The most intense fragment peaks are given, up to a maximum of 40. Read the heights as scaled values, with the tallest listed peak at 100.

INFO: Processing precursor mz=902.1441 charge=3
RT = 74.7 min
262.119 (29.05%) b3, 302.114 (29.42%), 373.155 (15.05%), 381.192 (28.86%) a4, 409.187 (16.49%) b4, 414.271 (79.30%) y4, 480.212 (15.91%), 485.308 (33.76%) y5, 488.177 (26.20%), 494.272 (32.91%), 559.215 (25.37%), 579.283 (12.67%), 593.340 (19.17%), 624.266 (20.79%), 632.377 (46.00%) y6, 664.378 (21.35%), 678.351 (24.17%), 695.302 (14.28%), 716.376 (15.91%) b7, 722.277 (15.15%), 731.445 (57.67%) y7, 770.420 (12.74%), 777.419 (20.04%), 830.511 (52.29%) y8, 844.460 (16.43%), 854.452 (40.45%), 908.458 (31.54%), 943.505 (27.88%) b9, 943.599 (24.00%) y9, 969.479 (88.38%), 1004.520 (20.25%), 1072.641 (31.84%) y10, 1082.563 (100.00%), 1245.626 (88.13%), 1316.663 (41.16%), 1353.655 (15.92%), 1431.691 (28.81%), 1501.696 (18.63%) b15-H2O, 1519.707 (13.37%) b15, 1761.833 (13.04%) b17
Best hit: FGGFPPLNIGTTDDSIEIVVFAPGIK (prob. 90%)
Elemental formula: C127H194N28O37; Matched intensity: 39%; Protein match: Hsp20/alpha crystallin family protein (ibpA1, Q0KBR3); Position in protein: 37-62; Measured neutral mass: 2703.410 Da; Residues whose order the peaks leave open: F1-G3, P5-L7, N8-I9, G10-S15, P23-K26
Likely interfering peptide: FNAPVQIYAPFTYDAVMVVVDAM[+15.9949]K, charge 3, m/z 902.45; its peaks: 480.21 y4; 579.28 y5; 678.35 y6; 770.42 b7; 777.42 y7; 908.46 y8; 1004.52 b9

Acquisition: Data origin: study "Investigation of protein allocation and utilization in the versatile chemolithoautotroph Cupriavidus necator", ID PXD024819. This one is from Cupriavidus necator H16. Sample details: strain: H16 (DSM 428); genome: GCA_000009285.2; material: whole cells; setting: chemostat steady state; medium: minimal medium, ammonium limitation (fructose carbon source); dilution rate: 0.25 per hour. Peptides were generated by digestion with trypsin. Instrument used: Q Exactive HF. Fragmentation used: HCD.